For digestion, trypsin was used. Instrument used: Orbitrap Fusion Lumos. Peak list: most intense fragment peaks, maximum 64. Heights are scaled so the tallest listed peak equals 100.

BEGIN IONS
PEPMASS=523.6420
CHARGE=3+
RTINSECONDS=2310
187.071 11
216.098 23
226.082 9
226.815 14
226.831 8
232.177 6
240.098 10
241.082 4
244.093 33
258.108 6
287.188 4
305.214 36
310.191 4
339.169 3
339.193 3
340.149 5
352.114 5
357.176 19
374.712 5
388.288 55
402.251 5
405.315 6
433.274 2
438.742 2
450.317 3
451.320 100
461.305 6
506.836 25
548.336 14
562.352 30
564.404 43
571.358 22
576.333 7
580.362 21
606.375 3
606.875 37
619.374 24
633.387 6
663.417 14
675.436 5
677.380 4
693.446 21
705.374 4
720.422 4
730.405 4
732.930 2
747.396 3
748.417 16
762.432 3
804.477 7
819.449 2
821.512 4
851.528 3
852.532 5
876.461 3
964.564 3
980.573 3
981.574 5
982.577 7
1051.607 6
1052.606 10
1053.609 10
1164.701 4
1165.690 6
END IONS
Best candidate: ADK[+304.2071]EQEIK[+304.2071] (prob. 0.99)
Explained intensity: 38%; Bonds covered: 6 of 7; Protein: Large ribosomal subunit protein uL10 (rplJ, Q6MJ05); Organism: Bdellovibrio bacteriovorus; Observed mass: 1567.904 Da; Order not fixed by the main ion series: A1-D2
Fragment matches: 187.071 is b2; 305.214 is tag ion; 310.191 is b3^2; 374.712 is b4^2; 402.251 is y4-H2O^2; 438.742 is b5^2; 451.320 is y1; 564.404 is y2; 619.374 is b3; 675.436 is y3-H2O; 677.380 is DK[+304.2071]E internal; 693.446 is y3; 720.422 is a4; 730.405 is b4-H2O; 748.417 is b4; 804.477 is y4-NH3; 819.449 is K[+304.2071]EQE internal; 821.512 is y4